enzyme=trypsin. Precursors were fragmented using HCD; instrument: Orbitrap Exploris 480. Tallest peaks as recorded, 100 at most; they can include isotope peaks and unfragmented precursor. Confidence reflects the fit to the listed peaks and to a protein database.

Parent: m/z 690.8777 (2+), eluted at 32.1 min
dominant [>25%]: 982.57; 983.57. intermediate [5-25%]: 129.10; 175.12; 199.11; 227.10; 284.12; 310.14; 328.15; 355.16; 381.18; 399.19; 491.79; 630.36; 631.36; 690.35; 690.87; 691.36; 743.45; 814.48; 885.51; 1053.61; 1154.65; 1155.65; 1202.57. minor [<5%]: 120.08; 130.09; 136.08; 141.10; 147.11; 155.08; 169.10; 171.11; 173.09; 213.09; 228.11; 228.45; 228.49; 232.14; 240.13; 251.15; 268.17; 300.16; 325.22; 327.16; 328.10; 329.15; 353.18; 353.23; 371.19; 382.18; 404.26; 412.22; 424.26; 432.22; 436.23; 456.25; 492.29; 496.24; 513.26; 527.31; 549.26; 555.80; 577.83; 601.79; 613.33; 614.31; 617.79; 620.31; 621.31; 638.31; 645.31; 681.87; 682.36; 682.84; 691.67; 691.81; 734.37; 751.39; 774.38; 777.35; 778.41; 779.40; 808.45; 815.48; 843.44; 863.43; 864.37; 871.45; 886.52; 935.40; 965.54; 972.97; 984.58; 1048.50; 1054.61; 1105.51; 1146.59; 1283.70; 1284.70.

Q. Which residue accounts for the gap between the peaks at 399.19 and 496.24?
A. Gap 97.05: proline (P), residue mass 97.05.

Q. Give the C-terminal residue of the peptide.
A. Arginine, i.e. R.

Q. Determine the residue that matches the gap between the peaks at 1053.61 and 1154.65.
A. The gap comes to 101.04. The residue that fits is threonine (T), residue mass 101.05.

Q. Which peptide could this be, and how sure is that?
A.
1. PETAPAAIPETKR (near certain)

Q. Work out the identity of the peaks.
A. 141.10 [internal AP-CO], 155.08 [internal TA-H2O], 169.10 [internal AP], 173.09 [internal TA], 175.12 [y1], 199.11 [a2], 227.10 [b2], 228.11 [b2+i], 240.13 [internal APA], 300.16 [a3], 310.14 [b3-H2O], 328.15 [b3], 329.15 [b3+i], 371.19 [a4], 381.18 [b4-H2O], 382.18 [b4-H2O+i], 399.19 [b4], 404.26 [y3], 456.25 [internal PETK], 491.79 [y9^2], 492.29 [y9^2+i], 496.24 [b5], 527.31 [y10^2], 549.26 [b6-H2O], 577.83 [y11^2], 613.33 [y5-NH3], 620.31 [b7-H2O], 621.31 [b7-H2O+i], 630.36 [y5], 631.36 [y5+i], 638.31 [b7], 681.87 [precursor-H2O^2], 682.36 [precursor-NH3^2], 690.87 [precursor^2], 743.45 [y6], 751.39 [b8], 814.48 [y7], 815.48 [y7+i], 885.51 [y8], 886.52 [y8+i], 965.54 [y9-NH3], 982.57 [y9], 983.57 [y9+i], 984.58 [y9+2i], 1053.61 [y10], 1054.61 [y10+i], 1154.65 [y11], 1283.70 [y12], 1284.70 [y12+i]

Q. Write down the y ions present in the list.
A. y1, y3, y5, y6, y7, y8, y9, y10, y11 and y12.